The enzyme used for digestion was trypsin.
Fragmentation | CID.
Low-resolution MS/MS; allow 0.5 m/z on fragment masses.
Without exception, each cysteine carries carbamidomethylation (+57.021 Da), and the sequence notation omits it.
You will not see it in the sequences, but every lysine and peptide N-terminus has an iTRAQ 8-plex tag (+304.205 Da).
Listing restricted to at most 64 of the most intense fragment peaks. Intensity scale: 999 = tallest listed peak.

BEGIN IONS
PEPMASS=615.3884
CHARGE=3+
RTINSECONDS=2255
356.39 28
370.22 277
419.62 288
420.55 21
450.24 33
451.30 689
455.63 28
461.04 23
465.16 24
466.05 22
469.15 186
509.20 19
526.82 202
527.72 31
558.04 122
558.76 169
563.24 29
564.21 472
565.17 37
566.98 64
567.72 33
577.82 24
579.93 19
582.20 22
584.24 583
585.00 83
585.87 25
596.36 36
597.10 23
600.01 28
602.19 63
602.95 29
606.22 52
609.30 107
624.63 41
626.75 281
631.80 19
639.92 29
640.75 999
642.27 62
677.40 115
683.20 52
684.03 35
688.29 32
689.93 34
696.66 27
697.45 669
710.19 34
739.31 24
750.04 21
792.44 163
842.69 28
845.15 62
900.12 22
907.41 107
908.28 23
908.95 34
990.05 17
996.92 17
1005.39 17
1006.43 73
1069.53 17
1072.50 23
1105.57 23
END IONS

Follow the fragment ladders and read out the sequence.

The 3+ precursor at m/z 615.3884 corresponds to a neutral mass of 1843.143 Da.

The y-ion series, read from the C-terminus, with a start of 19.018 (water plus a proton):
y1 451.30: +432.28 = K(+304.21)
y2 564.21: +112.91 = L/I
y3 677.40: +113.19 = L/I
y4 792.44: +115.04 = D
y5 907.41: +114.97 = D
y6 1006.43: +99.02 = V
y7 1105.57: +99.14 = V
Subtract the last y ion from the whole peptide (MH+): 738.58 = unidentified residues

The b-ion series, read from the N-terminus, with a start of 1.007 (one proton):
b? 602.19: +601.18 = a gap that fits C(+57.02) + H, after taking off the terminal +304.21 (order open)
b? 739.31: +137.12 = H

Partial sequence: {601.18}HVVDDLLK. Each L may be isoleucine.

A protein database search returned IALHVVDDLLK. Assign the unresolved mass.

- [iTRAQ8plex]-IAL: calculated 601.411, observed 601.18
Calculated mass 1843.139 Da; observed 1843.143 Da.

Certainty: very strong
Fragment assignments:
m/z 370.22: b4++
m/z 419.62: b5++
m/z 451.30: y1+
m/z 469.15: b6++
m/z 526.82: b7++
m/z 564.21: y2+
m/z 565.17: y2+ iso1
m/z 584.24: b8++
m/z 602.19: b3+
m/z 609.30: p-H2O+++
m/z 640.75: b9++
m/z 677.40: y3+
m/z 697.45: b10++
m/z 739.31: b4+
m/z 792.44: y4+
m/z 907.41: y5+
m/z 908.28: y5+ iso1
m/z 1006.43: y6+
m/z 1105.57: y7+